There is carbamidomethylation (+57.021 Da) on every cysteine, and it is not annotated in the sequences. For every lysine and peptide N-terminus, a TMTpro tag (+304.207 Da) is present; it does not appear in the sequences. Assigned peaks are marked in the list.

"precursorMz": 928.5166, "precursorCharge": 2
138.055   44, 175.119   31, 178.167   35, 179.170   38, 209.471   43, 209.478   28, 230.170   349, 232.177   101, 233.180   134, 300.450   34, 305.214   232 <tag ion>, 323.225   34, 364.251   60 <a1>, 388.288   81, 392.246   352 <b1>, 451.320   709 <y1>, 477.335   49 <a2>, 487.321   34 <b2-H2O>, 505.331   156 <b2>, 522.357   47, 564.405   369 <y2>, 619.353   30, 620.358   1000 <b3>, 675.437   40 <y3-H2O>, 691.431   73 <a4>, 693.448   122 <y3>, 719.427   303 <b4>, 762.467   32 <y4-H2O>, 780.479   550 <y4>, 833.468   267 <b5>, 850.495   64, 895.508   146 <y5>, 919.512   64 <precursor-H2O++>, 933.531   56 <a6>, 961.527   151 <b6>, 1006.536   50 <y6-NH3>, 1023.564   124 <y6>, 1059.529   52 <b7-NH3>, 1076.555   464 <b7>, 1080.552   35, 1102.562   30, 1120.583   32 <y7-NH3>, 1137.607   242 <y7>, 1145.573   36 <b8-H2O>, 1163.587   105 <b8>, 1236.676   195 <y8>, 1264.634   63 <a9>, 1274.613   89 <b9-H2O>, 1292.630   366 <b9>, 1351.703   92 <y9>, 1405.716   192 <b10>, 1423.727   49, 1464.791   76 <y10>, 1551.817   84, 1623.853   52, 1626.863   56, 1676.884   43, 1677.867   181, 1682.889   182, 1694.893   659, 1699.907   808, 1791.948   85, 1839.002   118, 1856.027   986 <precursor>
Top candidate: SLDVNQDSELK
Probability correct: 0.99
Modifications: only the fixed ones | Elemental formula: C67[13C]14H136N16[15N]4O28 | Calculated monoisotopic mass: 1855.0184 Da | Precursor mass error: +0.1 ppm | Intensity explained: 70% | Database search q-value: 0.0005 | Organism: Homo sapiens | Precursor neutral mass: 1855.019 Da

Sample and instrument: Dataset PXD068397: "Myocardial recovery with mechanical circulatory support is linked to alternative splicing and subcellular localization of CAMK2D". This sample is of Homo sapiens origin. Protease used: trypsin. Measurements were performed with Q Exactive HF-X as the instrument. Multiply charged fragments may be listed at their singly charged m/z, since the data were charge-deconvoluted.